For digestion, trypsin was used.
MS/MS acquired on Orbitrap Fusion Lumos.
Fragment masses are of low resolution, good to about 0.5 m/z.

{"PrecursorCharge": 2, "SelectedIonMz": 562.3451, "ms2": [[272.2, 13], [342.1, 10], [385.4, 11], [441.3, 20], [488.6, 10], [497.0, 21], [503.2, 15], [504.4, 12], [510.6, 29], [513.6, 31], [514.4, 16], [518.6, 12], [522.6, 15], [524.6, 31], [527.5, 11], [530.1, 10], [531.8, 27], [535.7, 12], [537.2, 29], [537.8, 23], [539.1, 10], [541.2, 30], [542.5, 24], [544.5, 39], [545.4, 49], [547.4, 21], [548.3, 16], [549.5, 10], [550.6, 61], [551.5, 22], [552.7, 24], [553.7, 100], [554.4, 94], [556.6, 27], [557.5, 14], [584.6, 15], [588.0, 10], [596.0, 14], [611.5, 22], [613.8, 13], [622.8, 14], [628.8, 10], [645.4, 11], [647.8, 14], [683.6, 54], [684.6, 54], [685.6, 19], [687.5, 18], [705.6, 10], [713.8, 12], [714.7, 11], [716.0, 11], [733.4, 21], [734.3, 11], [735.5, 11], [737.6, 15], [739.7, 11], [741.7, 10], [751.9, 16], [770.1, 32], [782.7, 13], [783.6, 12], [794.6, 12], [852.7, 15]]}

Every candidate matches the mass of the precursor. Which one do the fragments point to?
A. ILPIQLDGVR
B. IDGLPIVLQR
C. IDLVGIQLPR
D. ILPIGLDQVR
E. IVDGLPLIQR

C = IDLVGIQLPR.

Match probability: 99%
Annotation: y2 at 272.2; y3 at 385.4; y4 at 513.6; y6 at 683.6; y7 at 782.7; b4 at 441.3; b6 at 611.5; b7 at 739.7; b8 at 852.7; precursor-H2O²⁺ at 553.7